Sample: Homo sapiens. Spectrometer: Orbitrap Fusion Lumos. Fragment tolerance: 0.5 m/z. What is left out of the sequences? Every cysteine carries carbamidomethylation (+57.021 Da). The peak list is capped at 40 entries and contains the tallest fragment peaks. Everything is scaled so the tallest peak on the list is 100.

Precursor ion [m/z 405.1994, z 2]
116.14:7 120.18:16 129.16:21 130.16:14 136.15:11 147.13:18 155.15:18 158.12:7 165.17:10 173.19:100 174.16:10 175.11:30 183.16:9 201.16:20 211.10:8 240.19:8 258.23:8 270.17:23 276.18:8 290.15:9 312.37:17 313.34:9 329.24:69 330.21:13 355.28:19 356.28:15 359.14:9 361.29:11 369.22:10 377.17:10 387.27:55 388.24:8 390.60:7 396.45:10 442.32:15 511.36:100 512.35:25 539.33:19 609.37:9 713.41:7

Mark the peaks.
  173.19 a(2)
  511.36 y(5)-H3PO4
  329.24 y(3)
  175.11 y(1)
  512.35 y(5)-H3PO4 iso1
  201.16 b(2)
  396.45 precursor-H2O^2+
  609.37 y(5)
  183.16 b(2)-H2O
  158.12 y(1)-NH3

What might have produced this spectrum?
TVIS(+79.97)PGR
How sure: 85%
Runners-up: anything else (confidence 15%)

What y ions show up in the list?
y1, y3 and y5.

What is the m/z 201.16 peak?
The ion observed at m/z 201.16 is b(2). It represents the first 2 residues (TV), charge 1+.

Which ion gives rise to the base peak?
m/z 173.19 corresponds to a(2), i.e. the first 2 residues (TV), charge 1+, minus CO.

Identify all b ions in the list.
b2.